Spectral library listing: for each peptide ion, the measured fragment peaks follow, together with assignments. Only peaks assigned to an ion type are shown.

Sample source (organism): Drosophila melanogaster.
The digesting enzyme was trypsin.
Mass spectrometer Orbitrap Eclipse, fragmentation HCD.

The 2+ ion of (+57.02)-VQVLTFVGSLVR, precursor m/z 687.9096
120.081	25	imm F
129.102	100	a1
175.119	13	y1
187.144	5	int. LT-28
215.138	6	int. LT
257.161	8	a2
285.156	65	b2
384.224	29	b3
497.307	5	b4
531.324	14	y5
580.344	6	b5-18
630.392	10	y6
777.453	15	y7
878.508	51	y8
991.591	70	y9
1090.660	82	y10
1201.694	9	y11-17
1218.719	14	y11
Confidence: 85%